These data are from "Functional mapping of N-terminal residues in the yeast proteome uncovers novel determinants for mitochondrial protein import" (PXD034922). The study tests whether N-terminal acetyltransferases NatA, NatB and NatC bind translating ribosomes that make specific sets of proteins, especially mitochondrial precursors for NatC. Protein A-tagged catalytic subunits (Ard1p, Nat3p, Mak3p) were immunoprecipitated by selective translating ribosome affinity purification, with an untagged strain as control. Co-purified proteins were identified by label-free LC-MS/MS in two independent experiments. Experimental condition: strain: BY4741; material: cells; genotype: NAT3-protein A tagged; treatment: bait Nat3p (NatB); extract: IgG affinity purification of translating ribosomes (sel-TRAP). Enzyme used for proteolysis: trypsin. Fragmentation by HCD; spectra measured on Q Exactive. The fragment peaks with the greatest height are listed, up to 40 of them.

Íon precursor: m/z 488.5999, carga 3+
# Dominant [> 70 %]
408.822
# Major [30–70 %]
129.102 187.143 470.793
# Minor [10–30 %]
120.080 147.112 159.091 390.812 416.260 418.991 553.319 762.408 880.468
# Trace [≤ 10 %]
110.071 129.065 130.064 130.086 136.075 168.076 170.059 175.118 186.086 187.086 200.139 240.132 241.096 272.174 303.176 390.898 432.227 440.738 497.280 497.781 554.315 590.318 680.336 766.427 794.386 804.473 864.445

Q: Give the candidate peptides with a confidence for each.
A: QGVWINNVHLQR
Est. probability: 99%

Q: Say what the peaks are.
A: 159.09: Imm-W, 553.32: y(4), 880.47: y(7), 416.26: y(3), 110.07: Imm-H, 186.09: b(2), 590.32: y(9)^2+, 175.12: y(1), 440.74: y(7)^2+, 497.78: y(8)^2+ iso1, 497.28: y(8)^2+, 303.18: y(2), 168.08: b(2)-H2O, 766.43: y(6), 432.23: y(7)-NH3^2+, 794.39: b(7)-H2O

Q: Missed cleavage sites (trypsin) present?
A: Missed cleavages: none.

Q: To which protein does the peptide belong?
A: Target of rapamycin complex 1 subunit KOG1 (KOG1, P38873), residues 1401 to 1412.